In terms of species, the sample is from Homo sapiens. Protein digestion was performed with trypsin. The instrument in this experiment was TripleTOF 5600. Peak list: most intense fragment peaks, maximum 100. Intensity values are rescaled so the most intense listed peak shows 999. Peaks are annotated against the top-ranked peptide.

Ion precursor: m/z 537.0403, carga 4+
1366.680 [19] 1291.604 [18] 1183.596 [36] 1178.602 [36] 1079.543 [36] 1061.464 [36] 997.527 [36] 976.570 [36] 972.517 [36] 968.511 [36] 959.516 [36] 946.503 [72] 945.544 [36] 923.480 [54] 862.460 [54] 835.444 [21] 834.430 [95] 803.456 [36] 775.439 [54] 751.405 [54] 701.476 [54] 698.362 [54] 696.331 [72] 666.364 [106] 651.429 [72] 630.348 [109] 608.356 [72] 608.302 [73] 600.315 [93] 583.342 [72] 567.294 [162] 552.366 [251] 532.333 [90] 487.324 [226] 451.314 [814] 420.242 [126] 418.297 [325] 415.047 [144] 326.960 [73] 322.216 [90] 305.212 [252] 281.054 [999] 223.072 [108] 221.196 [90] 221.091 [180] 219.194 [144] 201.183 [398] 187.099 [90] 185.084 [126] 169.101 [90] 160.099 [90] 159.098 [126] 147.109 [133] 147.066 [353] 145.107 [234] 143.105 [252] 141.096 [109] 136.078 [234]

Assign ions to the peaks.
451.314 -> y1 | 552.366 -> y2 | 651.429 -> y3 | 418.297 -> b1 | 567.294 -> b2 | 666.364 -> b3 | 1079.543 -> b7 | 1178.602 -> b8 | 305.212 -> whole tag

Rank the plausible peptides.
[+304.2054]-LC[+45.9877]VPAMNVNDSVTK[+304.2054] (confidence 0.99)

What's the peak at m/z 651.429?
m/z 651.429 is assigned as y3, that is, the last 3 residues (VTK), charge 1+.

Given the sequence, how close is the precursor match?
The theoretical value, m/z 537.0386, yields a relative error of +3.2 ppm.